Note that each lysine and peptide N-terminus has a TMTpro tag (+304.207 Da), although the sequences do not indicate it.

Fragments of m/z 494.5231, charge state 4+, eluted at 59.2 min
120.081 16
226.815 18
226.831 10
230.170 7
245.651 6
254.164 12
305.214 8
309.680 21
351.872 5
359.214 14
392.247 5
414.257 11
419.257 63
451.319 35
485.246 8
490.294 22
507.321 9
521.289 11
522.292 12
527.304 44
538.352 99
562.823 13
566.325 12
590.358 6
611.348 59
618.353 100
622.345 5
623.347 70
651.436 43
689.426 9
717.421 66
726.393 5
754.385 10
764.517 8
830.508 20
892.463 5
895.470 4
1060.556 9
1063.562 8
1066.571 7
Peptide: NFGMPAPEGYRK 0.99
Mods: only the fixed ones
Elemental formula: C77[13C]14H141N19[15N]4O23S
Backbone bonds with an ion: 8 of 11
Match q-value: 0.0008
Observed mass: 1974.063 Da
Labelled peaks: Imm-F (120.081), tag ion (305.214), y6^3+ (351.872), y4^2+ (414.257), b1 (419.257), y1 (451.319), y6^2+ (527.304), y7^2+ (562.823), b2 (566.325), y8^2+ (611.348), b3 (623.347), a4 (726.393), b4 (754.385)
Apparently also in the isolation window: NAQVLISK (3+), giving b2 (490.294), y2 (538.352), b3 (618.353), y3 (651.436), b4 (717.421), y4 (764.517), b5 (830.508)

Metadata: Protease used: trypsin. The data come from Orbitrap Fusion Lumos.